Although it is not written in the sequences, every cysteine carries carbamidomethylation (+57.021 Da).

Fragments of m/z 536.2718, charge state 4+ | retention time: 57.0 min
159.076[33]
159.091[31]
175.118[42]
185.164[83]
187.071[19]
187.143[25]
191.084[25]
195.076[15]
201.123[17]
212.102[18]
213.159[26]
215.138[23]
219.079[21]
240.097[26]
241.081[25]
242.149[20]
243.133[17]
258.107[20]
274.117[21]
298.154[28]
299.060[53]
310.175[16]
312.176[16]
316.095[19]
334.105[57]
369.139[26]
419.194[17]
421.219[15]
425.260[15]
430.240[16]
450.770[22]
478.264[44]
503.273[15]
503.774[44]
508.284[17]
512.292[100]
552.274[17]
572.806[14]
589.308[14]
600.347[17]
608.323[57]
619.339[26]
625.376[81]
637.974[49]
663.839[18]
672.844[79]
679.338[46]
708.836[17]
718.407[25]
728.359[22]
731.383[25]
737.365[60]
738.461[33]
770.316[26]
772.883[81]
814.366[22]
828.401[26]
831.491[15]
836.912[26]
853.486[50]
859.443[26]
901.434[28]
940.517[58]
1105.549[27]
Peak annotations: 185.164: a2, 213.159: b2, 450.770: y7^2, 508.284: y8^2, 572.806: y9^2, 608.323: y10^2, 663.839: y11-H2O^2, 672.844: y11^2, 728.359: y12-H2O^2, 737.365: y12^2, 772.883: y13^2, 828.401: y14-NH3^2, 836.912: y14^2, 901.434: y15^2
Putative peptide: VLQEQAEEAEDRAERLQK (probable, 90%)
Mods: none
Calculated mass: 2141.0713 Da
Error: -6.1 ppm
Matched intensity: 28%
Protein match: Tropomyosin alpha-3 chain-like (LOC115581997, A0A671UX99)
Taxon: Sparus aurata
Apparently also in the isolation window: MSDLLSIHR (2+), giving 175.118: y1, 219.079: b2, 312.176: y2, 334.105: b3, 425.260: y3, 512.292: y4, 625.376: y5, 738.461: y6, 853.486: y7, 940.517: y8

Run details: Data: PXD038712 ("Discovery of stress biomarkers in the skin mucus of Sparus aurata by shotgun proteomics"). Species: Sparus aurata. Conditions of this sample: material: skin mucus; treatment: hypoxia. Proteins were proteolysed with trypsin. Acquisition instrument: Q Exactive.